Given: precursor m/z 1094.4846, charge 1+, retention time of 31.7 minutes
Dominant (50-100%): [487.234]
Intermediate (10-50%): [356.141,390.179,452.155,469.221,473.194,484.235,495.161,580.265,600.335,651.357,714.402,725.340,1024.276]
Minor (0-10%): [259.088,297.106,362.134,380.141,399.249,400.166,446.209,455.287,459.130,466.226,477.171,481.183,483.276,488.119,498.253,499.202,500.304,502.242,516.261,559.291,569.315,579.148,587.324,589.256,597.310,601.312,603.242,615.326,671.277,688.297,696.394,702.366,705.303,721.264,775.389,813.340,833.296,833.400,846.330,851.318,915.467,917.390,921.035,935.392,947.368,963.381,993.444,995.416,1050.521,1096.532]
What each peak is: 487.234 = y4; 495.161 = b4; 356.141 = int. PEE; 469.221 = y4-H2O; 390.179 = y3; 935.392 = a8; 380.141 = b3; 963.381 = b8; 705.303 = b6
Proposed sequence: YESDIPEEL, probability 0.99
Molecular formula: C48H71N9O20
Precursor mass error: -3.8 ppm
Explained intensity: 34%
From protein: DIS3-like exonuclease 2 (DIS3L2, Q8IYB7)
Residues: 137-145
Neutral mass: 1093.477 Da
Order not shown by the fragments: Y1-S3

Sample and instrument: Sample species: Homo sapiens. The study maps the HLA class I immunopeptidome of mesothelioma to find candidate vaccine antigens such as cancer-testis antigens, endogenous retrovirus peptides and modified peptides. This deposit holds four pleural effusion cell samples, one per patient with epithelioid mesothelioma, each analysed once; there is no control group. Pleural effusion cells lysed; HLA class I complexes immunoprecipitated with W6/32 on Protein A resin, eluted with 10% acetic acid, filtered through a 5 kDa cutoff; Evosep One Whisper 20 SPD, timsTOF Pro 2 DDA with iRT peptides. Conditions of this sample: material: pleural effusion cells; clinical group: epithelioid malignant pleural mesothelioma; extract: HLA class I peptides (W6/32 immunoprecipitation). The samples were not digested with a protease. Spectra were acquired on Bruker Daltonics timsTOF series.